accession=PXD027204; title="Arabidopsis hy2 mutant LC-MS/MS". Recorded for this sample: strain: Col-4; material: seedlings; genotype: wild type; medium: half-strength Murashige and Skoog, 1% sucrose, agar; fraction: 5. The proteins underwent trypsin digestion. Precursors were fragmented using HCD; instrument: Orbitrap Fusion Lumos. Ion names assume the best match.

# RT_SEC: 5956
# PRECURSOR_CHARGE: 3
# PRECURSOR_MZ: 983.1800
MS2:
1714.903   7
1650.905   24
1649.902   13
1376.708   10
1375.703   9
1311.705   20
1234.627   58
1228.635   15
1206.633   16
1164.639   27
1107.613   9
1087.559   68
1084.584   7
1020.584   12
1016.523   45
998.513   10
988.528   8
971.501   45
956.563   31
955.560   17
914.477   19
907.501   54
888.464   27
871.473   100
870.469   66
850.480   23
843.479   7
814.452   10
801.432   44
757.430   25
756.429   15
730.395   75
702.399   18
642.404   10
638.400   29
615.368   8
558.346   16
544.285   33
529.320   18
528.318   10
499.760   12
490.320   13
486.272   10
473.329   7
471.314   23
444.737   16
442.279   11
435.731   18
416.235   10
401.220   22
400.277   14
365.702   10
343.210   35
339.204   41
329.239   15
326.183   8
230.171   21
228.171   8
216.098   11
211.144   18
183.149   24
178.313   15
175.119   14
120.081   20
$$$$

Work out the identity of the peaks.
b6	730.395
b10	1087.559
b11	1234.627
y9-64	907.501
b9	1016.523
y9	971.501
b7	801.432
int(PLQ)	339.204
y3	343.210
y6-64	638.400
b8	888.464
y12-64	1164.639
int(PL-28)	183.149
y16-64 iso1	1650.905
b3	471.314
y8-64	850.480
cleaved tag	230.171
y13-64	1311.705
F immonium	120.081
y8	914.477
int(PL)	211.144
y6	702.399
a11	1206.633
b4	558.346
y12	1228.635
b1	329.239
y1	175.119
b2	400.277
y16-64	1649.902
y10-64	1020.584
int(SQ)	216.098
y4	442.279
b9-18	998.513
y13 iso1	1376.708
int(FPLQ)	486.272
y13	1375.703
y11-64	1107.613
a9	988.528
y3-17	326.183
b5	615.368
y10	1084.584

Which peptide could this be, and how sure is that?
(+229.16)-VAASGDASQAFPLQFGSLGPDLM(+15.99)VPAR
Assignment confidence: almost certain, 99%